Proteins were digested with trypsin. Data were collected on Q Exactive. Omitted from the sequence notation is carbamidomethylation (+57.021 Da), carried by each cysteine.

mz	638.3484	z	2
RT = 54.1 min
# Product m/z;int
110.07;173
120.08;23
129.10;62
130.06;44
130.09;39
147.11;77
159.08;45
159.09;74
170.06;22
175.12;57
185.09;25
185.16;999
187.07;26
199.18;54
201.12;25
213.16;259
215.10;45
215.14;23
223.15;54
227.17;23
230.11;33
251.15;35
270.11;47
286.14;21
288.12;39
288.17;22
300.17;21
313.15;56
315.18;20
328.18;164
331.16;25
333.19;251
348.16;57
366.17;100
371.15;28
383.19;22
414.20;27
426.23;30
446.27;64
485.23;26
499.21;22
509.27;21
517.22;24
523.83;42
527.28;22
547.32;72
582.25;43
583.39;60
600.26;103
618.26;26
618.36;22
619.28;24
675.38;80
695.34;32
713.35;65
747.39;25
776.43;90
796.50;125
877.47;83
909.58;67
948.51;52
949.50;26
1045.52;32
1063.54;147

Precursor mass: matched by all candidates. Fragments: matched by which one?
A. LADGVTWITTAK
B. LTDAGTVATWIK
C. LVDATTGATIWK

C fits best. The number of matched b and y ions is 1 for A, 5 for B and 12 for C.

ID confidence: almost certain, 99%
Explained peaks: 147.11: y1, 333.19: y2, 446.27: y3, 547.32: y4, 618.36: y5, 675.38: y6, 776.43: y7, 877.47: y8, 948.51: y9, 1063.54: y10, 213.16: b2, 328.18: b3, 129.10: y1-H2O, 130.09: y1-NH3, 315.18: y2-H2O, 1045.52: y10-H2O, 185.16: a2, 159.08: TG internal, 187.07: DA internal, 215.10: VD internal, 215.14: TI internal, 230.11: TGA internal, 270.11: DAT-H2O internal, 286.14: VDA internal, 288.12: DAT internal, 300.17: IW internal, 331.16: ATTG internal, 159.09: imm W